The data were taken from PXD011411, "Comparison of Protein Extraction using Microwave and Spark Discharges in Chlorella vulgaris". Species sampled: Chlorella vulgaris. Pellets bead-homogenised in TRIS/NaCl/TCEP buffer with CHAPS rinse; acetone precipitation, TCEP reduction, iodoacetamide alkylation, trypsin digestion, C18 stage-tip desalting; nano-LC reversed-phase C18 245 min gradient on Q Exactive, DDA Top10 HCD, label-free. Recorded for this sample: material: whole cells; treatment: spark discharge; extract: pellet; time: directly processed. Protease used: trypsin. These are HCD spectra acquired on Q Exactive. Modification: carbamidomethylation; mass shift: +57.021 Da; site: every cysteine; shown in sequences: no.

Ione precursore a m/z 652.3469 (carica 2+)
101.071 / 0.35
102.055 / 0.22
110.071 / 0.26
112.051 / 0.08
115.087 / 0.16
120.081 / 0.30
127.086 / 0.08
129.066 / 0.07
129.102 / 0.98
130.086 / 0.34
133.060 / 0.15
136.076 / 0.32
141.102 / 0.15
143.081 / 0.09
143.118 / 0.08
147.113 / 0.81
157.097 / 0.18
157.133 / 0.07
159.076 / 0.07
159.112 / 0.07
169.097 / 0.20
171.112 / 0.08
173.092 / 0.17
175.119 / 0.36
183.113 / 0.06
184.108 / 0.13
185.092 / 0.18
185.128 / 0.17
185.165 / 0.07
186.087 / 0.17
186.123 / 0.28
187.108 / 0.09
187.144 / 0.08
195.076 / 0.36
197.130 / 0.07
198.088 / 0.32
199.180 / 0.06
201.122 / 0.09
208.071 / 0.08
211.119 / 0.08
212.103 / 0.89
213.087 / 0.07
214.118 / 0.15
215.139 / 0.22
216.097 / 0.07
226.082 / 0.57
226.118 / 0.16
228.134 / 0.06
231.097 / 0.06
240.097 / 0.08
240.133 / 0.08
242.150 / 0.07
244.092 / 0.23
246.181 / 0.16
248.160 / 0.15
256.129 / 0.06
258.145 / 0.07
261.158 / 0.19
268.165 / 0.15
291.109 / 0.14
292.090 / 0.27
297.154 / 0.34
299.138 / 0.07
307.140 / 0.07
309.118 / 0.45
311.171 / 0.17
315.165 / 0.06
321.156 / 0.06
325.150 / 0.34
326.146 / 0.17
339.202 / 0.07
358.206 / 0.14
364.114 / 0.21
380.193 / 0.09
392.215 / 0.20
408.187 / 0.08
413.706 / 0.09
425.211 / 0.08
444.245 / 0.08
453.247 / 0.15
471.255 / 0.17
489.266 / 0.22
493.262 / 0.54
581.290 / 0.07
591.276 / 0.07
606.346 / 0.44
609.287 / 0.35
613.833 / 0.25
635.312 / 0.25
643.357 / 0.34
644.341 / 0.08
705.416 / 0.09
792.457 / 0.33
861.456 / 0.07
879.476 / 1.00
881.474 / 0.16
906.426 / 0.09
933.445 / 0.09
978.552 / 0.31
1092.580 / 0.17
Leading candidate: NPNVSSVITGSTK [confident]
Modified residues: none
Mass error: +1.0 ppm
Share of listed intensity explained: 39%
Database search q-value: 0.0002
Protein match: NADP-dependent oxidoreductase domain-containing protein (D9Q98_007364, A0A9D4TLE2)
Organism: Chlorella vulgaris
Precursor neutral mass: 1302.679 Da
Order taken from the database: N1-P2, G10-S11
What each peak is:
- y9, 879.476
- y1-H2O, 129.102
- b2, 212.103
- y1, 147.113
- y5, 493.262
- b3-NH3, 309.118
- y6, 606.346
- b2-NH3, 195.076
- y1-NH3, 130.086
- y8, 792.457
- y10, 978.552
- y4, 392.215
- y11, 1092.580
- b3, 326.146
- int(PNV), 311.171
- y2, 248.160
- a2, 184.108
- y7, 705.416
- b4-NH3, 408.187
- b4, 425.211
- y9-H2O, 861.456